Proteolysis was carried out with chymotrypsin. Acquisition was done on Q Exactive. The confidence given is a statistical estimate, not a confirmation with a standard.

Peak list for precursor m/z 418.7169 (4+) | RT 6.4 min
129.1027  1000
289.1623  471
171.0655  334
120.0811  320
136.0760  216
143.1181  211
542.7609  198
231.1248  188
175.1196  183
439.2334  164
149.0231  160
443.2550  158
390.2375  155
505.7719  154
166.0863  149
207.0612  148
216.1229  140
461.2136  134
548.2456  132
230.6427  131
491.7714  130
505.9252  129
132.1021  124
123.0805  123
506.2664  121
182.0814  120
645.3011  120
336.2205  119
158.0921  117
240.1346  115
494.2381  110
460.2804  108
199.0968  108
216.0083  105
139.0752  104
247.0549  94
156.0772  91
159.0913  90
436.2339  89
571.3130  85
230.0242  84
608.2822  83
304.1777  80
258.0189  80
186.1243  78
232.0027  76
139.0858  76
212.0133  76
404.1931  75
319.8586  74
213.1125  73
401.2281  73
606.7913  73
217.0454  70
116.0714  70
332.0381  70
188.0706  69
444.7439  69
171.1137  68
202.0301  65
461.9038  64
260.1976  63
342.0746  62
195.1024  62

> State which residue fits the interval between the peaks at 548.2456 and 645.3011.
Subtraction gives 97.0555, which matches the residue mass of proline (P) (97.0528).

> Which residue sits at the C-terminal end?
Arginine, symbol R.

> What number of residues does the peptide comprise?
It has 15 residues.

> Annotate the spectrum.
120.08: imm(F)
158.09: y(1)-17
175.12: y(1)
230.64: b(3)(2+)
289.16: y(3)
304.18: b(2)
404.19: y(4)
436.23: b(7)(2+)
443.26: b(3)-17
460.28: b(3)
461.21: y(5)
461.90: b(12)(3+)
494.24: y(10)(2+)
505.77: b(8)-17(2+)
505.93: y(14)(3+)
542.76: y(11)(2+)
548.25: y(6)
571.31: b(4)-17
606.79: y(12)(2+)
645.30: y(7)

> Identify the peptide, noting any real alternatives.
RFRQPGERPSGDGGR (0.99)

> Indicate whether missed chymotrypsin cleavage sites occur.
The enzyme failed to cut after F2, giving a count of 1.